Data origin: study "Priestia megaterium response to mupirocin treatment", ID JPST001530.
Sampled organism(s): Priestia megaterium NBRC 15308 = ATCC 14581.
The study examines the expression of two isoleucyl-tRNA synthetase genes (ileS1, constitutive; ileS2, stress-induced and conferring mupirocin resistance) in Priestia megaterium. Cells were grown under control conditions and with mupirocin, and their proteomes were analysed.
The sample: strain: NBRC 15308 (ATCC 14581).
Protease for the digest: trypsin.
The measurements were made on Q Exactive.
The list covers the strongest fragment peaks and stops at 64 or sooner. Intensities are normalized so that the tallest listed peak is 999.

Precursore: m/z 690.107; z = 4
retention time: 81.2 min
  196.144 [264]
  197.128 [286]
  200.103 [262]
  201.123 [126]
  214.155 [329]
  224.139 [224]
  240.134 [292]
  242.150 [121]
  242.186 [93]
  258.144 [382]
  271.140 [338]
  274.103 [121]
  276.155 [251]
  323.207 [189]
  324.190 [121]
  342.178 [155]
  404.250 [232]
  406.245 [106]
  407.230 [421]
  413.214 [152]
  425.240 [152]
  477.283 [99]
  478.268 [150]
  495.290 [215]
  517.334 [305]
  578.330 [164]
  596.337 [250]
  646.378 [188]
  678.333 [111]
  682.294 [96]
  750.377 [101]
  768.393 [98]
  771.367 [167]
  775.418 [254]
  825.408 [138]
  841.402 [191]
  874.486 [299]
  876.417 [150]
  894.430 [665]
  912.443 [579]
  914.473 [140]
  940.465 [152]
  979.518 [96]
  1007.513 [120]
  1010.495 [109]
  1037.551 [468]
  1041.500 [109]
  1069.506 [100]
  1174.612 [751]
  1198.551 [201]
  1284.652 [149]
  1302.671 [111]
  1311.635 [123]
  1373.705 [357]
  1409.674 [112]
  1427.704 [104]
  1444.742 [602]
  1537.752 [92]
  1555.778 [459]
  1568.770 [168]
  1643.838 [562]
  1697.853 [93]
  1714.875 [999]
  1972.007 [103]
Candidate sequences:
1) QIVTATGDGSIAAQAAQHYVEELKEK [secure]
Modified residues: none | Calculated monoisotopic mass: 2756.3981 Da | Matched intensity: 67% | Cleavages seen: 15 of 25 | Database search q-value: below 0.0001 | Protein: Thioredoxin reductase (trxB, A0A0B6AAU2) | Protein's organism: Priestia megaterium | Stretches of unproven order: Q1-I2, V3-D8, G9-I11, A13-Q14, E25-K26
Interpreted peaks: 200.103 = int(AQ), 201.123 = int(VT), 214.155 = a2, 224.139 = b2-H2O, 242.150 = b2, 242.186 = int(LK), 258.144 = y2-H2O, 271.140 = int(AAQ), 274.103 = int(TGD), 276.155 = y2, 323.207 = b3-H2O, 324.190 = b3-NH3, 342.178 = int(AAQA), 404.250 = y3, 425.240 = b4-NH3, 495.290 = b5-H2O, 517.334 = y4, 596.337 = b6-H2O, 646.378 = y5, 768.393 = b8-H2O, 775.418 = y6, 825.408 = b9-H2O, 874.486 = y7, 912.443 = b10-H2O, 1037.551 = y8, 1174.612 = y9, 1284.652 = y10-H2O, 1302.671 = y10, 1373.705 = y11, 1427.704 = y12-NH3, 1444.742 = y12, 1555.778 = y13-NH3, 1643.838 = y14, 1697.853 = y15-NH3, 1714.875 = y15, 1972.007 = y18